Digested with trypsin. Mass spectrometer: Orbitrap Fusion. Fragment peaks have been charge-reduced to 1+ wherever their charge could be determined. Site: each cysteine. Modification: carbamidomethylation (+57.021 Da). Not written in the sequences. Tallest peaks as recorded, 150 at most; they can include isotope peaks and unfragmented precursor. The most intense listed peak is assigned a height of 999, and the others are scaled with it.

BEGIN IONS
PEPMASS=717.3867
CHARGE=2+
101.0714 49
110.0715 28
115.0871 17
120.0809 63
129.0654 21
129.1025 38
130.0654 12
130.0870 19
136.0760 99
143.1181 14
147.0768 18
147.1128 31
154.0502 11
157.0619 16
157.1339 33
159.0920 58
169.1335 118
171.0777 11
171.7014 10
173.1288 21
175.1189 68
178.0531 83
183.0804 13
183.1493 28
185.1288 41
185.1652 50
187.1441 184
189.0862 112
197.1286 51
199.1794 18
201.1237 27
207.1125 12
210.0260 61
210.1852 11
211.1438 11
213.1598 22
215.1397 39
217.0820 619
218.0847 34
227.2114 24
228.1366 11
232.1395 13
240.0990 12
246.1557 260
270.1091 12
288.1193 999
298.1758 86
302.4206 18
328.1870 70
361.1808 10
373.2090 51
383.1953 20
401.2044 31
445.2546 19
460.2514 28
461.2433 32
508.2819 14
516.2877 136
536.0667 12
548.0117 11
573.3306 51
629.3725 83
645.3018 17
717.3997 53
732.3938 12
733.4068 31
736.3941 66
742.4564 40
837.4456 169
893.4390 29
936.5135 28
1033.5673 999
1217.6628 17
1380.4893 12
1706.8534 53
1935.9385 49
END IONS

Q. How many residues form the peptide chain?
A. Length: 13 residues.

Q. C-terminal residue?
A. Arginine (R).

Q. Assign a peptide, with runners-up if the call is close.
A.
1. SEALPVTYIVDAR - almost certain

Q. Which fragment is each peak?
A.
ion	m/z
imm(Y)	136.08
internal-AL-CO	157.13
internal-PV-CO	169.13
internal-VT-CO	173.13
y1	175.12
internal-LP-CO	183.15
internal-AL	185.13
internal-IV-CO	185.17
a2	189.09
internal-PV	197.13
internal-VT	201.12
internal-LP	211.14
internal-IV	213.16
b2	217.08
b2+i	218.08
y2	246.16
b3-H2O	270.11
b3	288.12
internal-PVT	298.18
internal-IVD	328.19
y3	361.18
a4	373.21
b4-H2O	383.20
b4	401.20
y4	460.25
y9-H2O(2+)	508.28
y5	573.33
y6	736.39
y7	837.45
y8	936.51
y9	1033.57

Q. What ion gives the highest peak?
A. mz=288.1193; ion=b3; description=the first 3 residues (SEA), charge 1+

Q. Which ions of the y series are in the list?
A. y1, y2, y3, y4, y5, y6, y7, y8 and y9.

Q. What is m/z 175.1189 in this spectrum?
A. Identity of m/z 175.1189: y1 - the last residue (R), charge 1+.